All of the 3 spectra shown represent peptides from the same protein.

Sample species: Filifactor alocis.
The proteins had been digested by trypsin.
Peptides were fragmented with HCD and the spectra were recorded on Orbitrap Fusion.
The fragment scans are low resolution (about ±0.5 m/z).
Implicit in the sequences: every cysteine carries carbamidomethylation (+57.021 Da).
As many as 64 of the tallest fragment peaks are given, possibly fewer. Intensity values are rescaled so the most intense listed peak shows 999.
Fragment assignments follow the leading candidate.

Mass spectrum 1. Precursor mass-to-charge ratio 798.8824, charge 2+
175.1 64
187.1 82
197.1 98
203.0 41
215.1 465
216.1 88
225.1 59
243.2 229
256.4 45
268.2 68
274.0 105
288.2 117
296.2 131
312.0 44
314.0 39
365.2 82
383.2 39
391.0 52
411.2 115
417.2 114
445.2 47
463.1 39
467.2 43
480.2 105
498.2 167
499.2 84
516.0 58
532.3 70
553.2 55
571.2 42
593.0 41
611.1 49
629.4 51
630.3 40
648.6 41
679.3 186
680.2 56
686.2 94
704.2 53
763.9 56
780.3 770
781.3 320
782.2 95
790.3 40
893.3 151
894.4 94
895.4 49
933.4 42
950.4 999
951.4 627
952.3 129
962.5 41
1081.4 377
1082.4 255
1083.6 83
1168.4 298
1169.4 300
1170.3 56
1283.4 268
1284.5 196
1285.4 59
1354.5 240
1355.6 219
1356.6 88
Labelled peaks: y1 (175.1); a2 (215.1); b2-H2O (225.1); b2 (243.2); y2 (288.2); b3-H2O (296.2); b3 (314.0); b4-H2O (411.2); y3 (417.2); b5-H2O (498.2); b5 (516.0); y4 (532.3); y5 (679.3); y5 13C (680.2); b7-H2O (686.2); b7 (704.2); y6 (780.3); y6 13C (781.3); y7 (893.3); y7 13C (894.4); y8-NH3 (933.4); y8 (950.4); y8 13C (951.4); y9 (1081.4); y9 13C (1082.4); y10 (1168.4); y11 (1283.4); y11 13C (1284.5); y12 (1354.5); y12 13C (1355.6)
Peptide call: ELADSMGITFDELR
Confidence: almost certain, 99%

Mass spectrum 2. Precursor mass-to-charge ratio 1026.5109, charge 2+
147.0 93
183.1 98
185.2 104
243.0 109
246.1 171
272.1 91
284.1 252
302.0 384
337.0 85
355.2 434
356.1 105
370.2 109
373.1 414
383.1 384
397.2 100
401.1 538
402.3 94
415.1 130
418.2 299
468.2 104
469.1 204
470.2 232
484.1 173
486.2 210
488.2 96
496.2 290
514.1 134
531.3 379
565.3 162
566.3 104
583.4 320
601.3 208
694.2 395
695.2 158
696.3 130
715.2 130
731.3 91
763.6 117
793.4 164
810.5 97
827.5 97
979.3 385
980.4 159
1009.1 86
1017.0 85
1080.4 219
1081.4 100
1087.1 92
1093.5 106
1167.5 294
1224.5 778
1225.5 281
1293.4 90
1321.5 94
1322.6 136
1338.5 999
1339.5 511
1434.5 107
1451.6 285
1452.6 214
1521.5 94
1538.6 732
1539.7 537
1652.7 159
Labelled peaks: y1 (147.0); y2 (246.1); b3-H2O (284.1); b3 (302.0); a4 (373.1); b4-H2O (383.1); b4 (401.1); b4 13C (402.3); y4 (418.2); a5 (486.2); b5-H2O (496.2); b5 (514.1); y5 (531.3); b6 (601.3); y6 (694.2); y6 13C (695.2); y7 (793.4); y9 (979.3); y9 13C (980.4); y10 (1080.4); y10 13C (1081.4); y11 (1167.5); y12 (1224.5); y12 13C (1225.5); y13-NH3 (1321.5); y13 (1338.5); y13 13C (1339.5); y14 (1451.6); y14 13C (1452.6); b15 (1521.5); y15 (1538.6); y15 13C (1539.7)
Peptide call: EGDVISLNGSTGEVYLGDVK
Confidence: almost certain, 99%

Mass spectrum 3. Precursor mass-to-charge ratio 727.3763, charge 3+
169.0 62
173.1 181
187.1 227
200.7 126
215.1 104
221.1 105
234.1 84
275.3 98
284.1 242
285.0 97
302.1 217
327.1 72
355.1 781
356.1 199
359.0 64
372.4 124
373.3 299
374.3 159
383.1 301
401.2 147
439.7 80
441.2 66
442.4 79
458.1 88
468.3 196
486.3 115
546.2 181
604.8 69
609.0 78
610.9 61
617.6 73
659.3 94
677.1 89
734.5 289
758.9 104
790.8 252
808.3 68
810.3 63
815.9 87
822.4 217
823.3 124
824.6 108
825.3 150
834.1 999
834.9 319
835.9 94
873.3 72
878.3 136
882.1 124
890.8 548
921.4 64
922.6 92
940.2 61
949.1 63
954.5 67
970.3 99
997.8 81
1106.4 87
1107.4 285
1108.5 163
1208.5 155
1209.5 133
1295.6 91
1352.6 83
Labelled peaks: b2-H2O (169.0); b2 (187.1); y2 (275.3); b3-H2O (284.1); b3 (302.1); y3 (374.3); b4-H2O (383.1); b4 (401.2); a5 (486.3); y5 (546.2); y11^2+ (604.8); y6 (659.3); y13^2+ (677.1); y15^2+ (790.8); b8-H2O (810.3); y7 (822.4); y7 13C (823.3); y16^2+ (834.1); y17^2+ (890.8); y8 (921.4); y18^2+ (940.2); b10-H2O (954.5); y19^2+ (997.8); y12 (1295.6); y13 (1352.6)
Peptide call: EGDVISLNGSTGEVYLGDVKK
Confidence: almost certain, 99%

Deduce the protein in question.
Pyruvate, phosphate dikinase (ppdK, D6GPQ7).

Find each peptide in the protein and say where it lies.
EGDVISLNGSTGEVYLGDVK (491-510), EGDVISLNGSTGEVYLGDVKK (491-511), ELADSMGITFDELR (635-648).

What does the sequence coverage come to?
35 of 873 residues covered (4%).